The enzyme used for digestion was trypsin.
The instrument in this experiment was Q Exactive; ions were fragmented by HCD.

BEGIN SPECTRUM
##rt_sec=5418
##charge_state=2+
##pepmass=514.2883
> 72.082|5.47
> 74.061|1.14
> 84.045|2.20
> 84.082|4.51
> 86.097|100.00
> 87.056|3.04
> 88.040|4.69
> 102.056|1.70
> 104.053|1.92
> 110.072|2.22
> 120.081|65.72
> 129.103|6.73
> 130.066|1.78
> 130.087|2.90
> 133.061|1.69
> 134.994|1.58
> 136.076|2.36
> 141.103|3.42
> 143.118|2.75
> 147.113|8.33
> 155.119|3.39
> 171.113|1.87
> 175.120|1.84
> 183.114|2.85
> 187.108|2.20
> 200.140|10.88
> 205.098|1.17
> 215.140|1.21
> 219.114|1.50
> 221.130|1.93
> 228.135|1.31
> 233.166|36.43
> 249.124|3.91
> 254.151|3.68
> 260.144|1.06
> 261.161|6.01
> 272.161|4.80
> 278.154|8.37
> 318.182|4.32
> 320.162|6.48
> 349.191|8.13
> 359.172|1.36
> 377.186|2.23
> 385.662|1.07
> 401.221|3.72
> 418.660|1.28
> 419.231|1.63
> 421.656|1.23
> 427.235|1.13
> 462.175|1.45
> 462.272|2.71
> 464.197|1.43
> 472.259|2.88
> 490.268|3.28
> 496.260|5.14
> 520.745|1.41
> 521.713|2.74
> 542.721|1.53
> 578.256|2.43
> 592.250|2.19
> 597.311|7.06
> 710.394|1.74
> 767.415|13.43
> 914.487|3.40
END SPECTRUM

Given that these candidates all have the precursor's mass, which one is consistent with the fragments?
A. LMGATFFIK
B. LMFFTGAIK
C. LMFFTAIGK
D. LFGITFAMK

The answer is D. Match counts for b and y ions: 2 for A, 2 for B, 2 for C and 10 for D.

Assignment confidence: 99%
Ions assigned: imm L/I = 86.097, imm F = 120.081, a2 = 233.166, y7 = 767.415, y2 = 278.154, y1 = 147.113, y3 = 349.191, y5 = 597.311, y1-H2O = 129.103, internal TFA = 320.162, b2 = 261.161, y4 = 496.260, internal GIT = 272.161, imm K-NH3 = 84.082, b3 = 318.182, internal TF = 249.124, internal GIT-H2O = 254.151, y8 = 914.487, y1-NH3 = 130.087, internal GI-CO = 143.118, internal TF-CO = 221.130, imm M = 104.053, internal GI = 171.113, y6 = 710.394, internal FGIT = 419.231, internal FA = 219.114, internal IT = 215.140, internal FG = 205.098, imm T = 74.061, y2-H2O = 260.144